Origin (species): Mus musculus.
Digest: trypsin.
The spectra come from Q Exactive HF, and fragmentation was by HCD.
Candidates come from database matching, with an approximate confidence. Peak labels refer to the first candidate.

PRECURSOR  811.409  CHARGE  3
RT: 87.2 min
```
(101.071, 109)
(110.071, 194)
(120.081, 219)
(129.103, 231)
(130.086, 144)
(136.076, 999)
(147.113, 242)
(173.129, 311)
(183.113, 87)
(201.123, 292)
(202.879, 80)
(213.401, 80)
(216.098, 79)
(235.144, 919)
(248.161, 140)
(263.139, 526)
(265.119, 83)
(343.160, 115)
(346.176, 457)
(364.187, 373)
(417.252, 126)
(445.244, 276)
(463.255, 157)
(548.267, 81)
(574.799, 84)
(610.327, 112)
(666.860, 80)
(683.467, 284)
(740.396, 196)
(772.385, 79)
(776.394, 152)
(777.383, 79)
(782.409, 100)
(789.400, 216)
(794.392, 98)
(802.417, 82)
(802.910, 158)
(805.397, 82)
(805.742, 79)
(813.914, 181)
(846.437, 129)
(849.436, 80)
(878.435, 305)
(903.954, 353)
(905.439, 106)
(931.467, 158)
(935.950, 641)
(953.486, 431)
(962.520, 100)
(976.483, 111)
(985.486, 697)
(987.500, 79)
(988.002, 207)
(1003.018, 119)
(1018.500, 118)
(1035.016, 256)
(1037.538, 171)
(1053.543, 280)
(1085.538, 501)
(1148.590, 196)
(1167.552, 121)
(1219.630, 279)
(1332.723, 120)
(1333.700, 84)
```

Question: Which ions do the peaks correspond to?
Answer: Imm-Y = 136.076, a2 = 235.144, b17++ = 985.486, y16++ = 935.950, b2 = 263.139, y19++ = 1085.538, b3-H2O = 346.176, b3 = 364.187, internal-TV-CO = 173.129, y15++ = 878.435, internal-TV = 201.123, y19-CH4SO++ = 1053.543, y11 = 1219.630, b4-H2O = 445.244, y18++ = 1035.016, y1 = 147.113, y1-H2O = 129.103, Imm-F = 120.081, y13++ = 740.396, y10 = 1148.590, y14++ = 813.914, b4 = 463.255, y1-NH3 = 130.086, y2 = 248.161, y15-CH4SO++ = 846.437, y12 = 1332.723, y18-CH4SO++ = 1003.018, b17-H2O++ = 976.483, Imm-Q = 101.071, y8 = 962.520, internal-TV-H2O = 183.113, y10++ = 574.799, internal-YT = 265.119, precursor-H2O+++ = 805.397, y7 = 849.436, y12++ = 666.860, internal-SQ = 216.098

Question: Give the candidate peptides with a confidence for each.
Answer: VYTVVDEM(+15.99)FLAGEIRETSQTK, 99%

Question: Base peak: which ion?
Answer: At m/z 136.076 the ion is Imm-Y, which denotes the immonium ion of tyrosine.

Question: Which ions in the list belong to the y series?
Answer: y1, y2, y7, y8, y10, y11, y12, y13, y14, y15, y16, y18 and y19.

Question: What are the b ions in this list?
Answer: b2, b3, b4 and b17.

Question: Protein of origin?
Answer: AP-2 complex subunit sigma (Ap2s1, P62743), residues 110 to 130.